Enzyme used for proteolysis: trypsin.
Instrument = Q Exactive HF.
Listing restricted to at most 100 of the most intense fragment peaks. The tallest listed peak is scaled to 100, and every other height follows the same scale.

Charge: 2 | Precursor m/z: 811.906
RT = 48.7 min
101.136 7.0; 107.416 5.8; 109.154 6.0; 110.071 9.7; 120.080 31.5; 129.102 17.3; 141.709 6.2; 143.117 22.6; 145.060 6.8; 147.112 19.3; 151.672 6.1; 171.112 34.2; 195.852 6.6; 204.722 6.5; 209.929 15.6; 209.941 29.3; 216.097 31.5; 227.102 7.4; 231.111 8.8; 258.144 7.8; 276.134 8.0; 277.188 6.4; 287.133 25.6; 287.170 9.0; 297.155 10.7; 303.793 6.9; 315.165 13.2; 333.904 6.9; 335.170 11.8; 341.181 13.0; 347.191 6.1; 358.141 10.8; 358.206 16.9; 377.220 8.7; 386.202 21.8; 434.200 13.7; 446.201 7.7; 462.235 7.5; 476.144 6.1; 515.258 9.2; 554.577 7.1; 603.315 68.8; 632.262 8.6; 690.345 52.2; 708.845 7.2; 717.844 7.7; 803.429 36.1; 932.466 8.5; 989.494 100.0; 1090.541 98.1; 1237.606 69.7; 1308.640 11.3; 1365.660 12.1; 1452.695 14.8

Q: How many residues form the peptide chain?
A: 16 amino acid residues.

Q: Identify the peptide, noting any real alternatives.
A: VASGAFTGEISPEMVK (99%)

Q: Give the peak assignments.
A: immonium F (120.08) | y1-H2O (129.10) | a2 (143.12) | internal-SG (145.06) | y1 (147.11) | b2 (171.11) | internal-ASG (216.10) | internal-PE (227.10) | b3 (258.14) | internal-GAF (276.13) | internal-ASGA (287.13) | a4 (287.17) | b4-H2O (297.16) | b4 (315.17) | internal-PEM (358.14) | a5 (358.21) | y3 (377.22) | b5 (386.20) | b6-H2O (515.26) | y5 (603.32) | y6 (690.35) | y14-H2O++ (717.84) | y7 (803.43) | y8 (932.47) | y9 (989.49) | y10 (1090.54) | y11 (1237.61) | y12 (1308.64) | y13 (1365.66) | y14 (1452.70)

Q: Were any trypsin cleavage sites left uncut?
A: Zero.